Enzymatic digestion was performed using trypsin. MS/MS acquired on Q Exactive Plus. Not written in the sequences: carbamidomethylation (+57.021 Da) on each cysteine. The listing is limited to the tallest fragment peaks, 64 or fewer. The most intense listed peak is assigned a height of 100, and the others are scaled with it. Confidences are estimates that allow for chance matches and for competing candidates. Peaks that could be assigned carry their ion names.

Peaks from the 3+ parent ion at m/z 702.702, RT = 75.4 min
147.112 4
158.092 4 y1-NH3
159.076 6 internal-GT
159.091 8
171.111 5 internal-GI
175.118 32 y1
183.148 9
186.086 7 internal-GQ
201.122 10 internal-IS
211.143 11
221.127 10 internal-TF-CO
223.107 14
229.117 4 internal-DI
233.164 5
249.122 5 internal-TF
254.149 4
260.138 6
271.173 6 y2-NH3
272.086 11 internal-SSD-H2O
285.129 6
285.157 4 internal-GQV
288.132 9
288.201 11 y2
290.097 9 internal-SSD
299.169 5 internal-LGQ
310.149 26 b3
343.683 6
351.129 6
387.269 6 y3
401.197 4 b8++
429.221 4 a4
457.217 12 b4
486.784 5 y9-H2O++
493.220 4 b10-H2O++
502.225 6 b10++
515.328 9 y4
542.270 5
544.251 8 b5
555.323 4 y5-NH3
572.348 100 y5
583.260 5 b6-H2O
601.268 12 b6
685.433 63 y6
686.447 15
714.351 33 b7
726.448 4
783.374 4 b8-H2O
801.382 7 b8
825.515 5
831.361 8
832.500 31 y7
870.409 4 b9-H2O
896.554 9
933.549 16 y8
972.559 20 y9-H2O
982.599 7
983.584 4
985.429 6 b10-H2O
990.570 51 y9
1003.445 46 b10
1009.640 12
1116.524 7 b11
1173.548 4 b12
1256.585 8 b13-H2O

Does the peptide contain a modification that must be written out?
No reportable modification.

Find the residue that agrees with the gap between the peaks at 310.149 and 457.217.
With a residue mass of 147.068, phenylalanine (F) matches the gap of 147.068.

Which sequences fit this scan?
TAHFSGISSDIGTFLGQVLR
Conf.: near certain
Apparently also in the isolation window: SVPIIAVDILPIR/2 at m/z 703.44, with y6 726.448, y7 825.515, y8 896.554, y9 1009.640